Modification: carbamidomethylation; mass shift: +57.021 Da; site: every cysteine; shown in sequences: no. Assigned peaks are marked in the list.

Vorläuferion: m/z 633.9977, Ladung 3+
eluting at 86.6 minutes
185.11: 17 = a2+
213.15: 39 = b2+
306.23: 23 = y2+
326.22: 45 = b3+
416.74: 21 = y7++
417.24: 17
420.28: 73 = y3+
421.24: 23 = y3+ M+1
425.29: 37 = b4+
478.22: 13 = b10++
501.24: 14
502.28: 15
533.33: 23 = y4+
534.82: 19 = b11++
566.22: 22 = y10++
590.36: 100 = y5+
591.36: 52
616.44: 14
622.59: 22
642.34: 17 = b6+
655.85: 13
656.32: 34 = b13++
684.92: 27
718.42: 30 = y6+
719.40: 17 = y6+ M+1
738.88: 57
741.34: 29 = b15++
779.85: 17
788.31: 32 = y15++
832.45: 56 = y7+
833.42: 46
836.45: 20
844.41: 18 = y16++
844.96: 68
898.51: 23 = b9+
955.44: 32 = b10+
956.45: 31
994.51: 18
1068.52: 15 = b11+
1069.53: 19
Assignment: IVIVGCGAQGLNQGLNMR 99%
Elemental formula: C79H138N26O24S2
Theoretical neutral mass: 1898.9819 Da
Cleavages seen: 13 of 17

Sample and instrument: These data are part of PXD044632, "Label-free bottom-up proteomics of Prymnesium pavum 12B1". This sample is of Prymnesium parvum origin. Bottom-up label-free proteomics of the haptophyte alga Prymnesium parvum strain 12B1, aimed at finding tryptic peptides that confirm expression of the putative giant PKZILLA polyketide synthase proteins. One cell pellet was digested and injected three times as technical replicates. The digestion used trypsin. MS/MS on Orbitrap Fusion, fragmentation by CID. Fragments were measured at unit resolution, so match them within 0.5 m/z.